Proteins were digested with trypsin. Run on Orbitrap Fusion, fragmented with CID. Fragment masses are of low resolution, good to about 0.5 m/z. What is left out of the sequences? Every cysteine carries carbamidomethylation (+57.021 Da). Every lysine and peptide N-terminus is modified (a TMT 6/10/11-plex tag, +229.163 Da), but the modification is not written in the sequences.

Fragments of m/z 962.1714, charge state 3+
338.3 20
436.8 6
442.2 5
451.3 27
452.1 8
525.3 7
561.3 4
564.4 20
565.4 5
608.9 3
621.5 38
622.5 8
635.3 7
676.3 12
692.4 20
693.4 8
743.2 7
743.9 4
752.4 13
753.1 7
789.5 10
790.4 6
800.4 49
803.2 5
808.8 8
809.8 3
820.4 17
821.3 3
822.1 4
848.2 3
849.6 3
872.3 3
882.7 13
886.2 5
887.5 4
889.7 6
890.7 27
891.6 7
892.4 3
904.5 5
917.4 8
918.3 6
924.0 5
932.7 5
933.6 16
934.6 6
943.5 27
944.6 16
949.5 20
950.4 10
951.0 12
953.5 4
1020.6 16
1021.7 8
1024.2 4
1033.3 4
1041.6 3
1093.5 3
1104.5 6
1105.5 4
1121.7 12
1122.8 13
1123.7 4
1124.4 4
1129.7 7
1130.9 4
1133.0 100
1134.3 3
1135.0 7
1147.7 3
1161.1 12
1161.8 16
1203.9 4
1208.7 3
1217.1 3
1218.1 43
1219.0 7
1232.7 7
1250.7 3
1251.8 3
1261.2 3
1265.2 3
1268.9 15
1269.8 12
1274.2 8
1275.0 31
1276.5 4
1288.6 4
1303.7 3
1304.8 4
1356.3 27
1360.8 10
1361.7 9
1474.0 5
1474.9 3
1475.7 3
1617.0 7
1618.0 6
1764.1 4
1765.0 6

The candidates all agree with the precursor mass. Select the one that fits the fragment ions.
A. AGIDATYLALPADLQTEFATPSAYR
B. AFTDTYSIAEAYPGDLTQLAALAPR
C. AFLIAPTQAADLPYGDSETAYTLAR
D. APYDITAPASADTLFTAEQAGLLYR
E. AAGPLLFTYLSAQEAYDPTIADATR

D, which is APYDITAPASADTLFTAEQAGLLYR. Matches among the b and y ions: 7 for A, 2 for B, 6 for C, 20 for D and 5 for E.

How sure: 0.99
Assignments:
mz,ion
338.3,y2
451.3,y3
452.1,y3 isotope
561.3,b3
564.4,y4
565.4,y4 isotope
621.5,y5
622.5,y5 isotope
676.3,b4
692.4,y6
693.4,y6 isotope
752.4,b13++
789.5,b5
800.4,b14-H2O++
820.4,y7
821.3,y7 isotope
882.7,b15++
924.0,b16-H2O++
943.5,b7-H2O
944.6,b7-H2O isotope
949.5,y8
950.4,y8 isotope
1020.6,y9
1021.7,y9 isotope
1121.7,y10
1129.7,b9
1130.9,b9 isotope
1133.0,b20++
1161.1,b21++
1208.7,b22-H2O++
1218.1,b22++
1250.7,y11-H2O
1274.2,b23++